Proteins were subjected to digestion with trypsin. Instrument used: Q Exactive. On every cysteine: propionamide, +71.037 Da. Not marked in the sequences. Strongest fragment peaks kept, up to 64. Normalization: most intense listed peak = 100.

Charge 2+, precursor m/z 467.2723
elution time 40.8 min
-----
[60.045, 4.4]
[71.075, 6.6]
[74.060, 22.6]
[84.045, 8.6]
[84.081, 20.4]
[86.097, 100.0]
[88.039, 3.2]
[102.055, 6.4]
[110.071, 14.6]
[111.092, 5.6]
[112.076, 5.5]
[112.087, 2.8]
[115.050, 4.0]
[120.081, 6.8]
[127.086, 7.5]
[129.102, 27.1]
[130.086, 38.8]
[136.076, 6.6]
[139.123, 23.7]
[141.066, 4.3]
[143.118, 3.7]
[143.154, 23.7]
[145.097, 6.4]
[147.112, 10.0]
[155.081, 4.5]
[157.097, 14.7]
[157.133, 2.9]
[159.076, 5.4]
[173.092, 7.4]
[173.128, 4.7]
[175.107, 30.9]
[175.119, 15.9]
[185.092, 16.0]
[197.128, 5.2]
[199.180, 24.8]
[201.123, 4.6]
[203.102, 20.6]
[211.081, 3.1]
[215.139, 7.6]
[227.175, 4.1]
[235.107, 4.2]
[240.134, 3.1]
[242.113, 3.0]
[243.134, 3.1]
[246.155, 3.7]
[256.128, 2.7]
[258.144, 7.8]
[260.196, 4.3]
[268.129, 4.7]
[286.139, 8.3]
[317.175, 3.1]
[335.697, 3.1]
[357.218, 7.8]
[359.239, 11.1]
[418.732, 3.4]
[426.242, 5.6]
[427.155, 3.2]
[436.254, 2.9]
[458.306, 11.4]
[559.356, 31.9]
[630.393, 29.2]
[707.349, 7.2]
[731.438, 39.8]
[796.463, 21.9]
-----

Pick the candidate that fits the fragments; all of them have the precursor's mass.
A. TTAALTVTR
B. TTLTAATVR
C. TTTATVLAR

The answer is TTTATVLAR, option C. Ion matches (b and y): 3 for A, 3 for B and 8 for C.

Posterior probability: 99%
Identified fragments: 74.060 a1, 86.097 imm L/I, 112.087 imm R-NH3, 145.097 TA-CO internal, 155.081 TA-H2O internal, 173.092 TA internal, 173.128 TV-CO internal, 175.107 a2, 175.119 y1, 185.092 b2-H2O, 201.123 TV internal, 203.102 b2, 246.155 y2, 286.139 b3-H2O, 357.218 y7-H2O 2+, 359.239 y3, 458.306 y4, 559.356 y5, 630.393 y6, 731.438 y7